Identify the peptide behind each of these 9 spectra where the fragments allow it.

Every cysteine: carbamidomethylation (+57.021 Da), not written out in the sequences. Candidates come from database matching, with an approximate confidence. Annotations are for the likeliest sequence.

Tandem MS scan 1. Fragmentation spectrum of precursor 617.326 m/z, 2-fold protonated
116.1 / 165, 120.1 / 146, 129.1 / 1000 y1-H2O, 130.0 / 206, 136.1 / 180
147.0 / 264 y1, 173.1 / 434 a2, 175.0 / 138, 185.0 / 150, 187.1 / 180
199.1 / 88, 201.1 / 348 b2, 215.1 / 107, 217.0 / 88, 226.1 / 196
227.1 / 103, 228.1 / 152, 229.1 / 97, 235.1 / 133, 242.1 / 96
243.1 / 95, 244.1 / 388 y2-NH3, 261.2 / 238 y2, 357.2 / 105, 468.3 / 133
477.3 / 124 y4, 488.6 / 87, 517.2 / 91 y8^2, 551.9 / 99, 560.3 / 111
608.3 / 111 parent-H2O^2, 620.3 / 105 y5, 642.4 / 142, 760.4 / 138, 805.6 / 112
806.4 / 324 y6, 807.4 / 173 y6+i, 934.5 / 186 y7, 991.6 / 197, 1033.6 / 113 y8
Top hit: SLVKWE[Methyl]SENK [0.85]; SLVKWESE[Methyl]NK [0.05]
Mods: methylation on E6
Chemical formula: C55H88N14O18
Explained intensity: 53%
Neutral mass: 1232.637 Da

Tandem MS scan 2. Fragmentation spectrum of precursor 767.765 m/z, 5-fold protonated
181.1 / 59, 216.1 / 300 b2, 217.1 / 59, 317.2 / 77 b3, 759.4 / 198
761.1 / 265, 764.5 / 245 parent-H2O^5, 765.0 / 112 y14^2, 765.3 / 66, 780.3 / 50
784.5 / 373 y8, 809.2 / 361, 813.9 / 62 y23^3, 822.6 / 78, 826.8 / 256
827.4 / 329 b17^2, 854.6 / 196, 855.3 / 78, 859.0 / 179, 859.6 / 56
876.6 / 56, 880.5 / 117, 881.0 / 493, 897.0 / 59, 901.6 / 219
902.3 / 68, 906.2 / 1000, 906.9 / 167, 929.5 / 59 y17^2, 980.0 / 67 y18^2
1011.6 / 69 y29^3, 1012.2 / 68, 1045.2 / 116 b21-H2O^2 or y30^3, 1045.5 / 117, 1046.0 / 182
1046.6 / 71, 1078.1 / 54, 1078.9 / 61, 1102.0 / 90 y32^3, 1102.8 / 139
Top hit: SQTSQAVTGGHTQIQAGSHTETVEQDRSQ[Deamidated]TVSHGGAR [0.20]; SQTSQAVTGGHTQIQAGSHTETVEQ[Deamidated]DRSQTVSHGGAR [0.15]; SQTSQAVTGGHTQIQ[Deamidated]AGSHTETVEQDRSQTVSHGGAR [0.10]; SQTSQAVTGGHTQ[Deamidated]IQAGSHTETVEQDRSQTVSHGGAR [0.10]
Neutral mass: 3833.789 Da

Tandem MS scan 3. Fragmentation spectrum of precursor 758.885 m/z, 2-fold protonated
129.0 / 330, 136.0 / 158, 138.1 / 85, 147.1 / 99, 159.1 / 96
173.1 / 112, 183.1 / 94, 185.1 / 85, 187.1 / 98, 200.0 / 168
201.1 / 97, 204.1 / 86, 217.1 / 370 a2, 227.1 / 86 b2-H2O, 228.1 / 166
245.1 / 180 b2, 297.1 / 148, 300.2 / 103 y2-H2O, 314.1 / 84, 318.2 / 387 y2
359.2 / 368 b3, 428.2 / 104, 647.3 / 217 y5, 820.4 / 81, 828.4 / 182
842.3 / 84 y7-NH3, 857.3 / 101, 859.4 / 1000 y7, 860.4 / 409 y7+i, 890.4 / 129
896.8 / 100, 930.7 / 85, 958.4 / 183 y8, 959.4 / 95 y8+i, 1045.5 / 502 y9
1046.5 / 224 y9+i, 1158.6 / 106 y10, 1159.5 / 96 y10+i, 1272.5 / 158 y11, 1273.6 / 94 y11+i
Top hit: MINLSVPDTIDE[Methyl]R [0.85]; MINLSVPDTIDER[Methyl] [0.05]
Mods: methylation on E12
Chemical formula: C64H109N17O23S
Explained intensity: 63%
Neutral mass: 1515.755 Da

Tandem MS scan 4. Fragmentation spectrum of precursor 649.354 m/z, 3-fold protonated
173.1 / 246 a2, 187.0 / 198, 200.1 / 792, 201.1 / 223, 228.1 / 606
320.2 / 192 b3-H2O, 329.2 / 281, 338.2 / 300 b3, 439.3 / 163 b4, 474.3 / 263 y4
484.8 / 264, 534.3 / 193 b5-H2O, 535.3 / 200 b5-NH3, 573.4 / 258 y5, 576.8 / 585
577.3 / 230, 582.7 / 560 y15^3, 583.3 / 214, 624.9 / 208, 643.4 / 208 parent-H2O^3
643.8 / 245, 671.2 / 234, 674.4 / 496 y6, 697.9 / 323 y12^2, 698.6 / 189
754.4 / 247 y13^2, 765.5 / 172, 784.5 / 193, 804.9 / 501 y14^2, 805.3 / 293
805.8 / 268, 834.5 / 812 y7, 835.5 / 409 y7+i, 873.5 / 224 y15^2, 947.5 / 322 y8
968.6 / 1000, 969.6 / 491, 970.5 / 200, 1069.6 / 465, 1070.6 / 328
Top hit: SLHTLFGDKLCTVATLR[Methyl] [0.85]
Mods: methylation on R17
Chemical formula: C86H144N24O25S
Explained intensity: 44%
Neutral mass: 1945.040 Da

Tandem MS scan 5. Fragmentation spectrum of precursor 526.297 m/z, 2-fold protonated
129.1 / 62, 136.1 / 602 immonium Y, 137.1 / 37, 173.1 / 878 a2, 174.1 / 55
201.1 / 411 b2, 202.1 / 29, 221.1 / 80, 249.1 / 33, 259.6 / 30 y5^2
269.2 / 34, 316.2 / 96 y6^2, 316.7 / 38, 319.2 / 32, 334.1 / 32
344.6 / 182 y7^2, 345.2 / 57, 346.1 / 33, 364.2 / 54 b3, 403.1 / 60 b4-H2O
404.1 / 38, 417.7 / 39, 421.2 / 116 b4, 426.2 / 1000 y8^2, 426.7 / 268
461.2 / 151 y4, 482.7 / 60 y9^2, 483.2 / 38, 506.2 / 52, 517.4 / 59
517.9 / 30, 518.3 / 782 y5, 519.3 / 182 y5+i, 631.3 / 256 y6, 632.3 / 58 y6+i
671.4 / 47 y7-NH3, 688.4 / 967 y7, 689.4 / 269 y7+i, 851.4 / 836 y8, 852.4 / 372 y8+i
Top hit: SLYGLGGSK[Methyl]R [0.65]; SLYGLGGSKR[Methyl] [0.25]
Neutral mass: 1050.579 Da

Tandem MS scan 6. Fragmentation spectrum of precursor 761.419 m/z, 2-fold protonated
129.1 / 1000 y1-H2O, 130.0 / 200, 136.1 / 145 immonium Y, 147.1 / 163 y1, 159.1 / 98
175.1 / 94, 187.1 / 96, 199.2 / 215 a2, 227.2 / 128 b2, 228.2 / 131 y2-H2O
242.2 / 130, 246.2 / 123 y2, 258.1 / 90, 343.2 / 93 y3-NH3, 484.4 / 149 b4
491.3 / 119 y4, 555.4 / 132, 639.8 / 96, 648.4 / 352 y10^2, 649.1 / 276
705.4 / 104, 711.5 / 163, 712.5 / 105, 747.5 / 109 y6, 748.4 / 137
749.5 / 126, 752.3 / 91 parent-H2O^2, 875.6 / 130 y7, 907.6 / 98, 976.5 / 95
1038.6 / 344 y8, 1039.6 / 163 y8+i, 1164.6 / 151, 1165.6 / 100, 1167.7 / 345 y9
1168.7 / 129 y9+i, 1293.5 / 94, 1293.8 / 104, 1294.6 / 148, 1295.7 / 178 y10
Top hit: LLKEYQE[Methyl]LMNVK [0.85]
Mods: methylation on E7
Chemical formula: C69H116N16O20S
Explained intensity: 61%
Neutral mass: 1520.823 Da

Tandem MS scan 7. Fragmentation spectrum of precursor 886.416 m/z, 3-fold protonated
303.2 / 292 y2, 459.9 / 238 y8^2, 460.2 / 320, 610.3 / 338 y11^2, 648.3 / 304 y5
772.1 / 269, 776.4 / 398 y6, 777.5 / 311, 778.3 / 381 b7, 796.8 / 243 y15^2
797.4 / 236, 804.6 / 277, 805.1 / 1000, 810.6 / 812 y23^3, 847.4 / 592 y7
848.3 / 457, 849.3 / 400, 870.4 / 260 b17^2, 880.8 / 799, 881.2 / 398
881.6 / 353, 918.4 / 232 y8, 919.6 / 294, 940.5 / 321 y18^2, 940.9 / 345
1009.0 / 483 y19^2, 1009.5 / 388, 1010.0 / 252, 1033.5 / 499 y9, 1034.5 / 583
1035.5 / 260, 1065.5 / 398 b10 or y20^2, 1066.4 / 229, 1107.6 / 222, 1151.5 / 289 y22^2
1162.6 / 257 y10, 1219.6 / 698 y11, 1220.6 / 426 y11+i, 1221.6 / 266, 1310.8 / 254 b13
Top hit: LDQGNLHTSVSSAQGQ[Deamidated]DAAQSEEKR [0.65]; LDQGNLHTSVSSAQGQDAAQ[Deamidated]SEEKR [0.25]
Neutral mass: 2656.226 Da

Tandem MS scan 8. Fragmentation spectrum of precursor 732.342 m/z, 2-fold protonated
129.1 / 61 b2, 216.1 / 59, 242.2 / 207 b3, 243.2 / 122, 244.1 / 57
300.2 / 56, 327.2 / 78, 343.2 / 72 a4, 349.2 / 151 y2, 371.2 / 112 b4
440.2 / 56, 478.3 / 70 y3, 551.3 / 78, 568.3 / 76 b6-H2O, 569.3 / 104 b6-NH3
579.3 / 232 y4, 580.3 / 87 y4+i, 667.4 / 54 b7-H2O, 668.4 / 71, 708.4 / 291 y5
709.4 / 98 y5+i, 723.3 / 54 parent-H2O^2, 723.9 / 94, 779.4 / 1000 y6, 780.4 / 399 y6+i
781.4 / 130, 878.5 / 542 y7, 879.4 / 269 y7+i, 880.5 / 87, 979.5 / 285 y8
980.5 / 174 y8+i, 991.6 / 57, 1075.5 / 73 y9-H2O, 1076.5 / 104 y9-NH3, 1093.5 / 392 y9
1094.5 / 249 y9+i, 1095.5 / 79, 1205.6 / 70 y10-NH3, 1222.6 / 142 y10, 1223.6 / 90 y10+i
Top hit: AGLENTVAETECR[Methyl] [0.55]; AGLENTVAETE[Methyl]CR [0.35]
Neutral mass: 1462.669 Da

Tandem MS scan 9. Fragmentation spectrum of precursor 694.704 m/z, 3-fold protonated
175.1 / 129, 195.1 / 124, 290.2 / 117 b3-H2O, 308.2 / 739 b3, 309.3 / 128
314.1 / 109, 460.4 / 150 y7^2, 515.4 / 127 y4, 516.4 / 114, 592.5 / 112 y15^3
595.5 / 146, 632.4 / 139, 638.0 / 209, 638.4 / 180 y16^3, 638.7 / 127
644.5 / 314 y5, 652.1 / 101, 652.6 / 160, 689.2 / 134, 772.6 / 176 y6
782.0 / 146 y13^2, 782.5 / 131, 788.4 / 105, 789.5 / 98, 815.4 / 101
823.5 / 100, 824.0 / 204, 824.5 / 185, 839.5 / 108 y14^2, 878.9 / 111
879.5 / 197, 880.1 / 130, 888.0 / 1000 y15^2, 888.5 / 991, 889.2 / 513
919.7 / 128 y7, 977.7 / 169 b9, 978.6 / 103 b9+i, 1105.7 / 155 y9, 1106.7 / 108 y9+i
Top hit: LGHPDTLNQ[Deamidated]GEFKELVRK [0.65]; LGHPDTLN[Deamidated]QGEFKELVRK [0.20]
Neutral mass: 2081.090 Da

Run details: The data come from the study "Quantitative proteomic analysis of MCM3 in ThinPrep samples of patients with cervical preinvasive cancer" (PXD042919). Organism of origin: Homo sapiens. Cleavage enzyme: trypsin. The fragment scans are low resolution (about ±0.5 m/z).